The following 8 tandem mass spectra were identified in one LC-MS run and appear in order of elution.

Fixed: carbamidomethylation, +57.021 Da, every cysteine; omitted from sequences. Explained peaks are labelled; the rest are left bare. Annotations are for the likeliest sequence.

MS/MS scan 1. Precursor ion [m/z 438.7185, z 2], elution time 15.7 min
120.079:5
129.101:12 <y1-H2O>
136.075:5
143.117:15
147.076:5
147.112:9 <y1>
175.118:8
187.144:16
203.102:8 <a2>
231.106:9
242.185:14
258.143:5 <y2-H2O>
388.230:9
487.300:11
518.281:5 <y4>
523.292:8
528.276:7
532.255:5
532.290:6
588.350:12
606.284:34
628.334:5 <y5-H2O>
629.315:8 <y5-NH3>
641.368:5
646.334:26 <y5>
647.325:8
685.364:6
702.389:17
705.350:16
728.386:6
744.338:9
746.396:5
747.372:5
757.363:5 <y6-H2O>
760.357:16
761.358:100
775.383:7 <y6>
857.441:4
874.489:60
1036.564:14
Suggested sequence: TEQLEEK 0.90

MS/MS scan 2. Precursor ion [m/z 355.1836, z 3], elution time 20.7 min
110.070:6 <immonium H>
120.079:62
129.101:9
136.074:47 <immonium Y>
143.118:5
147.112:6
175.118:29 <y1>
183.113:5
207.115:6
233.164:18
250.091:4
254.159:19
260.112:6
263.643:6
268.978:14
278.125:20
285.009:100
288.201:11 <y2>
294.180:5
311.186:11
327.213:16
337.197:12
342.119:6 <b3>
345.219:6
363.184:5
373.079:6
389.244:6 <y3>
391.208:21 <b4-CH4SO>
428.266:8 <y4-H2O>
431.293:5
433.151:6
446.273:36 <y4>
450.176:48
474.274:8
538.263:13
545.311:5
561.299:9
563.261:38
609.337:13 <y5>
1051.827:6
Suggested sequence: M(+15.99)GHIYGTLR 0.99

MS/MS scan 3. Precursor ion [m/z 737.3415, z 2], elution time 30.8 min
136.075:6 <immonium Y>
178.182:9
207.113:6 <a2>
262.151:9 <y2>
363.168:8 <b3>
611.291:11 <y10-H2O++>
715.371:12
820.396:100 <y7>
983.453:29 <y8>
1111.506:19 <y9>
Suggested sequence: YAQQYPAFQDSR 0.90

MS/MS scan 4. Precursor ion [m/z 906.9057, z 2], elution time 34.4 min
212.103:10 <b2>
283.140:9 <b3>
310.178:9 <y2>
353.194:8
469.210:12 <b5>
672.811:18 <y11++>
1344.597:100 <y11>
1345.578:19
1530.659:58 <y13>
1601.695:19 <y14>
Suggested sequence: NPAGEPVCNACGLYYK 0.90

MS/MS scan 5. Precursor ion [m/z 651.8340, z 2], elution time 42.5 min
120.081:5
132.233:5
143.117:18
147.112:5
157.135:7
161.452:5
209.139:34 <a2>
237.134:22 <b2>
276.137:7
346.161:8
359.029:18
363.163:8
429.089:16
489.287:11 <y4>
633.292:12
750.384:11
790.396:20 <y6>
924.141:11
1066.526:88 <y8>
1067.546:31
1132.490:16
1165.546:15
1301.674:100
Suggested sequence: HVYIWDVNTR 0.90

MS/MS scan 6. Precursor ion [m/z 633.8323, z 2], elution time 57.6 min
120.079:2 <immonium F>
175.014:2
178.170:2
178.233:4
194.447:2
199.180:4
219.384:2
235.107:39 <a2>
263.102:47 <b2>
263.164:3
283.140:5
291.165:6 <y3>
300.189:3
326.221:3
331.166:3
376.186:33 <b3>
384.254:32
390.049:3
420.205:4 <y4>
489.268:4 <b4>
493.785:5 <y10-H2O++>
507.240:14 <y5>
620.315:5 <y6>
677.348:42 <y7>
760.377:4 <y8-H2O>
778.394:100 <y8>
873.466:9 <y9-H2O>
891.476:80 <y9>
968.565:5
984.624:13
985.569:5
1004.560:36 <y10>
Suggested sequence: DFLLTGLSESGK 0.99

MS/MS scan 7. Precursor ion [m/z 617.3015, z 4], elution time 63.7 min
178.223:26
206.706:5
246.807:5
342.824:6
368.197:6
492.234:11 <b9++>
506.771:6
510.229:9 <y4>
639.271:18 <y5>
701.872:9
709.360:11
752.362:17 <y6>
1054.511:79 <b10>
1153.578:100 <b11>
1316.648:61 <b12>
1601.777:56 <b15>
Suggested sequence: RGETSHTDVAVYVADILESM(+15.99)EK 0.90

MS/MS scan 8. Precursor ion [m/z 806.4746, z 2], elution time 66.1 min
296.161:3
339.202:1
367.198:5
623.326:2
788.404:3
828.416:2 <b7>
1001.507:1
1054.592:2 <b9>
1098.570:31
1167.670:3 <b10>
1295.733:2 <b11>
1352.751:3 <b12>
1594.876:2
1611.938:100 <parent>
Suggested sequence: SRQEVLDLLLQGLK 0.90

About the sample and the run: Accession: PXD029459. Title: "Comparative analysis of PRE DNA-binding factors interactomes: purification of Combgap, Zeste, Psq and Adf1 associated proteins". Taxonomy: Drosophila melanogaster. Affinity purification coupled to mass spectrometry was used to identify proteins associated with four Polycomb Response Element DNA-binding factors (Combgap, Psq, Zeste and Adf1) in Drosophila. Nuclear extracts from S2 cells were immunoprecipitated with polyclonal antibodies against each factor or with non-immune rabbit IgG as a control, each in triplicate. Sample details: strain: S2 cells; material: nuclear extract; extract: immunoprecipitation eluate. Digestion enzyme: trypsin. Run on Orbitrap Fusion Lumos.